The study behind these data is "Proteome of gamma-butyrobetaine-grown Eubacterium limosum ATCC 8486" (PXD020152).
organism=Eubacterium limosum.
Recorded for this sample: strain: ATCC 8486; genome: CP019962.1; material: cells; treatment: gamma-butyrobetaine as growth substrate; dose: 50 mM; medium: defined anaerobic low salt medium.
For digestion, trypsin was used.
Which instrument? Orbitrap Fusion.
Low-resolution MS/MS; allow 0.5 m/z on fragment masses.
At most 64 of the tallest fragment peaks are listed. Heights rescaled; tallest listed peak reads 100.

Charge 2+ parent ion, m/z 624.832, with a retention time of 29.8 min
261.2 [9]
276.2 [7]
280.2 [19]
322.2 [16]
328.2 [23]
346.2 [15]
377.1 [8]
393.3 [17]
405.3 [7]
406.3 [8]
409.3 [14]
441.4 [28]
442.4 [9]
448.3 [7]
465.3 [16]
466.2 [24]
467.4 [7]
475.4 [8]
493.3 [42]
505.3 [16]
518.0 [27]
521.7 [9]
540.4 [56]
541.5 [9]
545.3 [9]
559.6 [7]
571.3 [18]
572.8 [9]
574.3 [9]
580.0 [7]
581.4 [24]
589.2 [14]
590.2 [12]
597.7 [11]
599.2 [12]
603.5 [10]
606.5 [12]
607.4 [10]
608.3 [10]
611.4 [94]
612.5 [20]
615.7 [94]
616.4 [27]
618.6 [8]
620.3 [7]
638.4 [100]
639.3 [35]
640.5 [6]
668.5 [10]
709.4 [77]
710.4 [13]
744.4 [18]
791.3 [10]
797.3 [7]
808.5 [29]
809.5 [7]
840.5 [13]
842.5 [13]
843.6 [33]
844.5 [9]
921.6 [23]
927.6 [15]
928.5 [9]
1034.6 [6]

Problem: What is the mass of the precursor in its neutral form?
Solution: 1247.649 Da, where the mass equals 2 times (m/z − 1.00728).

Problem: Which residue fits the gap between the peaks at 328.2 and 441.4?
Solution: The residue mass of leucine or isoleucine (L/I) is 113.1, which matches the gap of 113.2.

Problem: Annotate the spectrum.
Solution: 322.2 -> y2 +FR | 409.3 -> y3 +S | 466.2 -> y4 +G | 581.4 -> y5 +D | 638.4 -> y6 +G | 709.4 -> y7 +A | 808.5 -> y8 +V | 921.6 -> y9 +L | 1034.6 -> y10 +I | 518.0 -> y10^2+ | 328.2 -> b3 +DVI | 441.4 -> b4 +L | 540.4 -> b5 +V | 611.4 -> b6 +A | 668.5 -> b7 +G | 840.5 -> b9 +DG | 927.6 -> b10 +S | 448.3 -> y4-H2O | 620.3 -> y6-H2O | 615.7 -> precursor-H2O^2+ | 442.4 -> b4 13C | 467.4 -> y4 13C | 541.5 -> b5 13C | 612.5 -> b6 13C | 639.3 -> y6 13C | 710.4 -> y7 13C | 809.5 -> y8 13C | 928.5 -> b10 13C

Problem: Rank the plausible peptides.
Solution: {"DVILVAGDGSFR": "99%"}